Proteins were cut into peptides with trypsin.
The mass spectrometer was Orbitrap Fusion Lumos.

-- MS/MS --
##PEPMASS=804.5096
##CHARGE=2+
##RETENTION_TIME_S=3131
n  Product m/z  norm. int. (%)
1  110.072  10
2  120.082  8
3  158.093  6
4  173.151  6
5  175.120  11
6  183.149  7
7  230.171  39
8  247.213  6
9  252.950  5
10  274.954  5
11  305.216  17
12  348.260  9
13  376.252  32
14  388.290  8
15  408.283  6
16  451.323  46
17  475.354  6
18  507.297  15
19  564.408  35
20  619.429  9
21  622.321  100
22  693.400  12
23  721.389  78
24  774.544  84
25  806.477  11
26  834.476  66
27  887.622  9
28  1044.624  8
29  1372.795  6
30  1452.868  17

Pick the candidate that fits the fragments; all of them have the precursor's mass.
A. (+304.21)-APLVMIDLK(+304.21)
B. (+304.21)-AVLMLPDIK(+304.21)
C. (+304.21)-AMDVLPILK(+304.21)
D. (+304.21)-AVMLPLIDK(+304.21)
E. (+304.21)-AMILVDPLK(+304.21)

Which one? C, (+304.21)-AMDVLPILK(+304.21).

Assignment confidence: 0.99
Fragment ions:
451.323  y1
564.408  y2
774.544  y4
887.622  y5
376.252  b1
507.297  b2
622.321  b3
721.389  b4
834.476  b5
1044.624  b7
348.260  a1
693.400  a4
806.477  a5
305.216  tag ion